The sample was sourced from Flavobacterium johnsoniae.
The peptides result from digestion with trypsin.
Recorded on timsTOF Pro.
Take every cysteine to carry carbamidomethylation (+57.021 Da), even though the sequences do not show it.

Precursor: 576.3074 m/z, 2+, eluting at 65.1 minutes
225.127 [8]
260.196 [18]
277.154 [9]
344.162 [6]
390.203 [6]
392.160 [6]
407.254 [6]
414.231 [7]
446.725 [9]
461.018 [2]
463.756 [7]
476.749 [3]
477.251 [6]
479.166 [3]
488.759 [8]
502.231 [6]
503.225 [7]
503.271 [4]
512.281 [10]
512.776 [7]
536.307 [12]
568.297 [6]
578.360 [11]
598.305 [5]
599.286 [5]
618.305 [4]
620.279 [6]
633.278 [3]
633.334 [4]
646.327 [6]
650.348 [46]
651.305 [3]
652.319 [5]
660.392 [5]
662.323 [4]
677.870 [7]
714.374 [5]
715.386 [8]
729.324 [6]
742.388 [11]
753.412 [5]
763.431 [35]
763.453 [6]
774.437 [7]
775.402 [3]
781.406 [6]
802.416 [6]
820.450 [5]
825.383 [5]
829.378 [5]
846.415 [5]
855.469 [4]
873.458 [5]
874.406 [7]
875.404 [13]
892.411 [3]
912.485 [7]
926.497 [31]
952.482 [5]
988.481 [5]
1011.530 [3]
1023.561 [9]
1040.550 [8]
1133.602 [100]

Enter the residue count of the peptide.
A total of 9 residues.

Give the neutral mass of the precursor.
1150.600 Da, from (m/z − 1.00728) × 2.

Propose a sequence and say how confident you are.
QPYINEFLK, probability 0.99

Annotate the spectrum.
260.196 = y2, 390.203 = EFL internal, 463.756 = y7 2+, 503.271 = y8-H2O 2+, 512.281 = y8 2+, 536.307 = y4, 598.305 = b5-H2O, 599.286 = b5-NH3, 633.334 = y5-NH3, 650.348 = y5, 763.431 = y6, 874.406 = b7-H2O, 875.404 = b7-NH3, 892.411 = b7, 926.497 = y7, 988.481 = b8-NH3, 1023.561 = y8

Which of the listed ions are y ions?
y2, y4, y5, y6, y7 and y8.

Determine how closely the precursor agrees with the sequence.
The m/z calculates to 576.3084, so the error is -1.7 ppm.

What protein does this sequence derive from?
TonB-linked outer membrane protein, SusC/RagA family (SAMN05444388_11091, A0A1M5SQC9), residues 451 to 459.

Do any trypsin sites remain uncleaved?
It has none.